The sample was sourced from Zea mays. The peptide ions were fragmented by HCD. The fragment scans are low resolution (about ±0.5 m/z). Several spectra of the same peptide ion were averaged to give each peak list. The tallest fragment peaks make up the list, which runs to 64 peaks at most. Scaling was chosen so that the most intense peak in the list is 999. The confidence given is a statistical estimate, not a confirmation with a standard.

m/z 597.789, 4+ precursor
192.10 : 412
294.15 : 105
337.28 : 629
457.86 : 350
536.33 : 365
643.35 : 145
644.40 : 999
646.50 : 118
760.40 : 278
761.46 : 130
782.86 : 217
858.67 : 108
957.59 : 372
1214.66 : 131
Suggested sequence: AHQAQHSPGM[Oxidation]IQETIVHSSGEK - probable, 90%
Modified residues: oxidation on M10; Elemental formula: C99H158N32O35S; Backbone bonds with an ion: 7 of 21; Residues the ladder does not order: A1-Q5, P8-G9, M10-I11, Q12-E13, T14-V16, H17-K22
Assigned peaks: 644.40: y6, 957.59: y9, 1214.66: y11, 858.67: y16^2, 536.33: b5, 760.40: b7, 457.86: b9^2, 337.28: b3 or b6^2, 761.46: b7 M+1